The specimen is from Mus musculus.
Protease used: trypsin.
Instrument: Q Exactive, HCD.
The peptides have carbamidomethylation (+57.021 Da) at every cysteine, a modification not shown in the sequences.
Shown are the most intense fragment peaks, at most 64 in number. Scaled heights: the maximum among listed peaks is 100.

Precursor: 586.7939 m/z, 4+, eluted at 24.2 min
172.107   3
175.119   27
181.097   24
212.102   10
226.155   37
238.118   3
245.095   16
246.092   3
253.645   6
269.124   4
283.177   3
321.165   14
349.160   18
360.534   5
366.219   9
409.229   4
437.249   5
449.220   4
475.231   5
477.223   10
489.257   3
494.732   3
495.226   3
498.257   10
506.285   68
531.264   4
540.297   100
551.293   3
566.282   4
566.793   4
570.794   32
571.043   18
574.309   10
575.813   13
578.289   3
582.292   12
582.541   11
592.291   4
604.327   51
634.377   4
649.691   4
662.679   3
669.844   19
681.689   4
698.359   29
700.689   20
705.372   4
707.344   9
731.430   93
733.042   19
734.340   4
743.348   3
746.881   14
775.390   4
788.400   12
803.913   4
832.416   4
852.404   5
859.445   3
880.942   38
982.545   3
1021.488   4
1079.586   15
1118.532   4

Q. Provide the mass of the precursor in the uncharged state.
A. 2343.146 Da = 4 × (m/z − 1.00728).

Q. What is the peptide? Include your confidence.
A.
- M[+15.9949]PGGPKPGGGPGMGAPGGHPKPPHR (confidence 98%)

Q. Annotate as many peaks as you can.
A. y10++ (540.297), y6 (731.430), y4 (506.285), y12++ (604.327), y19++ (880.942), internal PK (226.155), precursor-CH4SO++++ (570.794), y14++ (698.359), y1 (175.119), b2-CH4SO (181.097), y23+++ (700.689), y24+++ (733.042), y13++ (669.844), internal PGGH (349.160), precursor-CH4SO++++ iso1 (571.043), b2 (245.095), y10 (1079.586), y15++ (746.881), y11++ (575.813), precursor-H2O++++ (582.292), b10-CH4SO (788.400), precursor-NH3++++ (582.541), internal PGGHPK (574.309), y15+++ (498.257), internal PGG (212.102), y6++ (366.219), y4++ (253.645), b10 (852.404), b11++ (475.231), internal PGGPK (437.249), y10+++ (360.534), y5 (634.377), internal PGGG (269.124), b6-H2O (566.282), y17++ (803.913), y16++ (775.390), y18++ (832.416), y22+++ (681.689), y3 (409.229), y4-NH3 (489.257), y9 (982.545), internal GPK (283.177), y21+++ (662.679), b12-H2O++ (494.732), b12-NH3++ (495.226), b3-CH4SO (238.118), internal GMG (246.092)

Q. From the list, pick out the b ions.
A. b2, b10 and b11.

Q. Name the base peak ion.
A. Peak m/z 540.297 -> y10++: the last 10 residues (PGGHPKPPHR), charge 2+.

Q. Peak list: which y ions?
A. y1, y3, y4, y5, y6, y9, y10, y11, y12, y13, y14, y15, y16, y17, y18, y19, y21, y22, y23 and y24.